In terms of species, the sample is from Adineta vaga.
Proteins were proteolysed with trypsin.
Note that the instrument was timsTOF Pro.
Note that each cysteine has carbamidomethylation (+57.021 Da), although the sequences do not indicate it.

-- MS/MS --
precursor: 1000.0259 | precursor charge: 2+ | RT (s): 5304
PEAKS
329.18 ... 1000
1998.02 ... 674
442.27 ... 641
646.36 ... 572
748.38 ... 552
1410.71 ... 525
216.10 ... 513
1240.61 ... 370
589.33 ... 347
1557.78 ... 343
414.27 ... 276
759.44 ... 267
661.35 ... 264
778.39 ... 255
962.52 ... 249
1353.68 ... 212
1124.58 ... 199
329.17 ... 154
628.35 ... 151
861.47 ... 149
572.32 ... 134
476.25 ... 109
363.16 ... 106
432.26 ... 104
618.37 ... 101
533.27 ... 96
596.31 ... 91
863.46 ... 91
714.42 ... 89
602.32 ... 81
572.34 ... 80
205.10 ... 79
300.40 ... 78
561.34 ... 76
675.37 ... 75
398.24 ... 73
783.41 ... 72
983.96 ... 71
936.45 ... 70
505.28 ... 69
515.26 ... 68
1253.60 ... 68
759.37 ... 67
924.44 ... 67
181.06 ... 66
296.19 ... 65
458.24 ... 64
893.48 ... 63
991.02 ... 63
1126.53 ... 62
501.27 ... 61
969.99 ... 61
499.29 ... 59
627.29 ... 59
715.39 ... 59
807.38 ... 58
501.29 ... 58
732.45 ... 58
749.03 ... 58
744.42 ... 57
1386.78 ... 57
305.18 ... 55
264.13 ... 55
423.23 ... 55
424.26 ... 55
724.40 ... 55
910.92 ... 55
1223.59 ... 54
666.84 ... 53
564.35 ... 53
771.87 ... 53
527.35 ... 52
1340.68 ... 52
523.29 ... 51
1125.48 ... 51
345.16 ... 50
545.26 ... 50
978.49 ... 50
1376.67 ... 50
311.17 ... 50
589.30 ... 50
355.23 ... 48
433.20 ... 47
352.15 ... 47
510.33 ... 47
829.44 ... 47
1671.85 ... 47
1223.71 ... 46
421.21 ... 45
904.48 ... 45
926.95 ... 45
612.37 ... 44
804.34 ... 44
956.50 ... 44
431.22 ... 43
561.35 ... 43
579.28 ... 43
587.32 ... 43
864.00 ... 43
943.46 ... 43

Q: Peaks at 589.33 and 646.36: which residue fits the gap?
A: The gap comes to 57.03. The residue that fits is glycine (G), residue mass 57.02.

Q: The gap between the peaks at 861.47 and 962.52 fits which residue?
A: That is a gap of 101.05, so it matches threonine (T) (residue mass 101.05).

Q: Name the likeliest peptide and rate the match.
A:
1. SQLIFGIDYTISNLETGK: 0.99

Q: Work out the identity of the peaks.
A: internal FG at 205.10 | b2 at 216.10 | y3 at 305.18 | b3-18 at 311.17 | b3 at 329.18 | internal QLI at 355.23 | a4 at 414.27 | b4-18 at 424.26 | internal FGID at 433.20 | b4 at 442.27 | a5 at 561.34 | b5 at 589.33 | b6-18 at 628.35 | b6 at 646.36 | y6 at 661.35 | y7 at 748.38 | b7 at 759.44 | y8 at 861.47 | y17(2+) at 956.50 | y9 at 962.52 | p-18(2+) at 991.02 | y11-17 at 1223.59 | y11 at 1240.61 | y12 at 1353.68 | y13 at 1410.71 | y14 at 1557.78

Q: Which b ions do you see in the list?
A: b2, b3, b4, b5, b6 and b7.

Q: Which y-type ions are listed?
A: y3, y6, y7, y8, y9, y11, y12, y13, y14 and y17.

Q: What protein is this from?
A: VWFA domain-containing protein (EDS130_LOCUS17185, A0A814K4N4, Adineta ricciae), residues 353 to 370 (other genes whose proteins hold it: 10).

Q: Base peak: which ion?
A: m/z 329.18 is identified as b3, representing the first 3 residues (SQL), charge 1+.